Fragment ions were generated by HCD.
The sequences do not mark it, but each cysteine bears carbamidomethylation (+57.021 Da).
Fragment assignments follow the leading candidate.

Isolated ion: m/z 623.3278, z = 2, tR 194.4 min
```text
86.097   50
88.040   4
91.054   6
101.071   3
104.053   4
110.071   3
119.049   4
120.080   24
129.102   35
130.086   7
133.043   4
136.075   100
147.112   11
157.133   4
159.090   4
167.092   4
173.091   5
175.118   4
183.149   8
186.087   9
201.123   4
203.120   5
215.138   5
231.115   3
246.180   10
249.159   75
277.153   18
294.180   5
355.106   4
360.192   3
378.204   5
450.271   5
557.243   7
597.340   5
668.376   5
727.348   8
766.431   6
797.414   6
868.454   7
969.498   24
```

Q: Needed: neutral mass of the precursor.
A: 1244.641 Da, which is the difference m/z − 1.00728 multiplied by 2.

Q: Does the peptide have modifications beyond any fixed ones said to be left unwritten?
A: The answer is no.

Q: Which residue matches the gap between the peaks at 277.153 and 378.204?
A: The gap is 101.051, which matches threonine (T), residue mass 101.048.

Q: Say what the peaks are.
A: 246.180 is y2 | 450.271 is y4 | 597.340 is y5 | 668.376 is y6 | 797.414 is y7 | 868.454 is y8 | 969.498 is y9 | 277.153 is b2 | 378.204 is b3 | 360.192 is b3-H2O | 249.159 is a2 | 173.091 is int(TA) | 215.138 is int(LT) | 86.097 is immonium L/I | 120.080 is immonium F | 136.075 is immonium Y

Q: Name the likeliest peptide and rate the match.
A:
1. YLTAEAFGFKV (0.99)